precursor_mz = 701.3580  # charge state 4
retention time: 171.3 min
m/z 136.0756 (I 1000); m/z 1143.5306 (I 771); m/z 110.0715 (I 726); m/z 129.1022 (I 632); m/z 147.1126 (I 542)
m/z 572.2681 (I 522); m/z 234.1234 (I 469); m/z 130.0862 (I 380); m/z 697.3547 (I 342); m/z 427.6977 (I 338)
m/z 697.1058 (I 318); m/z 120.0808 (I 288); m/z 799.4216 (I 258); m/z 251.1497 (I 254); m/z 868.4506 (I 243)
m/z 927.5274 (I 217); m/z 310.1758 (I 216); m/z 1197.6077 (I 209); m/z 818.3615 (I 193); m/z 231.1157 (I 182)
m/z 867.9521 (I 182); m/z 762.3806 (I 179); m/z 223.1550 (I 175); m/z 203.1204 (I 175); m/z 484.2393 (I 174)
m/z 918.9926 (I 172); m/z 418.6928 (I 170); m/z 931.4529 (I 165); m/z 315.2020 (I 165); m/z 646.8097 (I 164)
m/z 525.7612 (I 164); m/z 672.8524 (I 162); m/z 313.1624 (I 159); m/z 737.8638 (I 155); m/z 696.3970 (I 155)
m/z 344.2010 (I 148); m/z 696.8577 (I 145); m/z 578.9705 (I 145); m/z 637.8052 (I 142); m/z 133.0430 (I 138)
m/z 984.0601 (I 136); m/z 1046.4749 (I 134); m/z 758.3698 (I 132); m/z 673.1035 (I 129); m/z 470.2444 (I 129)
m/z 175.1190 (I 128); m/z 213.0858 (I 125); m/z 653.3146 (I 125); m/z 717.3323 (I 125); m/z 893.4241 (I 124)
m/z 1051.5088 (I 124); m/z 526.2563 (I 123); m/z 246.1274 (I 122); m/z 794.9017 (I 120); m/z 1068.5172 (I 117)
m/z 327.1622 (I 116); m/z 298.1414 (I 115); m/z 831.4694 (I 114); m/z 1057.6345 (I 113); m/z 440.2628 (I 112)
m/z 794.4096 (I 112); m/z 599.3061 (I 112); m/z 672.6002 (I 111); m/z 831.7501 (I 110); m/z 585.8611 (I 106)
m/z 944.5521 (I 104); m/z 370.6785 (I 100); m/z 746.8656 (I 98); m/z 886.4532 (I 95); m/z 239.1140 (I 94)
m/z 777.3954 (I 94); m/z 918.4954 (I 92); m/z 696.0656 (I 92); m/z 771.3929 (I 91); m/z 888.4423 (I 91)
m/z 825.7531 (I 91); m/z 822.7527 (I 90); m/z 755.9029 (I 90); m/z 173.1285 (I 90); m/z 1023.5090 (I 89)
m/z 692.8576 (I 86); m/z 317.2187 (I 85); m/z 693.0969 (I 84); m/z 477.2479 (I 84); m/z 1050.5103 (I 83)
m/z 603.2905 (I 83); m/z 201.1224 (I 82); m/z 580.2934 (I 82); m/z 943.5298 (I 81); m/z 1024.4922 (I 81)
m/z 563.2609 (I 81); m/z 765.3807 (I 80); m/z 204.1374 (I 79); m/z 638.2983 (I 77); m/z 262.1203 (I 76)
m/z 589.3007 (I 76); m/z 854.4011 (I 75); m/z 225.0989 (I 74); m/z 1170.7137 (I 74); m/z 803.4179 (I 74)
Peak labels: 147.1126 is y1, 310.1758 is y2, 758.3698 is y6, 1197.6077 is y9, 599.3061 is y9^2+, 755.9029 is y12^2+, 799.4216 is y13^2+, 867.9521 is y14^2+, 578.9705 is y14^3+, 672.6002 is y22^4+, 653.3146 is b5, 327.1622 is b5^2+, 370.6785 is b6^2+, 427.6977 is b7^2+, 484.2393 is b8^2+, 1068.5172 is b9, 603.2905 is b10^2+, 646.8097 is b11^2+, 746.8656 is b13^2+, 803.4179 is b14^2+, 777.3954 is b20^3+, 831.7501 is b21^3+, 129.1022 is y1-H2O, 130.0862 is y1-NH3, 418.6928 is b7-H2O^2+, 1050.5103 is b9-H2O, 525.7612 is b9-H2O^2+, 526.2563 is b9-NH3^2+, 637.8052 is b11-H2O^2+, 638.2983 is b11-NH3^2+, 737.8638 is b13-H2O^2+, 794.4096 is b14-H2O^2+, 794.9017 is b14-NH3^2+, 696.8577 is prec-H2O^4+, 697.1058 is prec-NH3^4+, 173.1285 is internal SL-CO, 201.1224 is internal SL, 225.0989 is internal HS, 239.1140 is internal TH, 110.0715 is Imm-H, 120.0808 is Imm-F, 136.0756 is Imm-Y, 672.8524 is y22^4+ isotope, 673.1035 is y22^4+ 2nd isotope, 697.3547 is prec-NH3^4+ isotope, 868.4506 is y14^2+ isotope
Sequence: DRFPHSNLTHSLSLPWRPSTYYK, 99%
Error: -0.3 ppm
Explained intensity: 54%
Bond coverage: 14 of 22
Neutral mass: 2801.403 Da
Residues the ladder does not order: R2-H5, L12-S13, P15-R17, P18-T20

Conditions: Sample source (organism): Homo sapiens. Experimental condition: material: ejaculated spermatozoa. enzyme=trypsin. Fragmentation = HCD.